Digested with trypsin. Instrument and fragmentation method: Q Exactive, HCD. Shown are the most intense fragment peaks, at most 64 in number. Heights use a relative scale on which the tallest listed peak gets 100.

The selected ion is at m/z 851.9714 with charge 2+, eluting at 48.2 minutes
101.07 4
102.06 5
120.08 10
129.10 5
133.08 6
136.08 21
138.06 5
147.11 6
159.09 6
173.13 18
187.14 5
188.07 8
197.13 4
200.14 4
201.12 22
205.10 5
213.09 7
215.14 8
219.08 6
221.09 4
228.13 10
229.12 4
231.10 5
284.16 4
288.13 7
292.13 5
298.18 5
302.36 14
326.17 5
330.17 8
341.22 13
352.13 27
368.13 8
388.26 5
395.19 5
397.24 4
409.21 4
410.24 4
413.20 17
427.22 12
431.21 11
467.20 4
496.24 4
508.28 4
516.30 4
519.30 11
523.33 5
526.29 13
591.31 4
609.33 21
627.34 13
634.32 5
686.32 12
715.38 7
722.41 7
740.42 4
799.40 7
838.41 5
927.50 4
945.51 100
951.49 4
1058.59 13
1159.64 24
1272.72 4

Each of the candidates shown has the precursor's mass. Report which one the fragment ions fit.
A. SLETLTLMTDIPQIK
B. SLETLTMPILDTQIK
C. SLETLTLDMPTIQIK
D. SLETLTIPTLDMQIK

D

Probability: 99%
Fragment assignments: y8 = 945.51, y10 = 1159.64, b2 = 201.12, a2 = 173.13, b4-H2O = 413.20, y9 = 1058.59, b5-H2O = 526.29, b6-H2O = 627.34, int PTLDMQ = 686.32, int PTLD = 427.22, b4 = 431.21, y4 = 519.30, int TL = 215.14, b3 = 330.17, int ET-H2O = 213.09, y1 = 147.11, int TL-CO = 187.14, y5 = 634.32, y1-H2O = 129.10, immonium E = 102.06, y3 = 388.26, int ET = 231.10, b7-H2O = 740.42, int TL-H2O = 197.13, y11 = 1272.72, immonium Q = 101.07, y8-H2O = 927.50, int LD = 229.12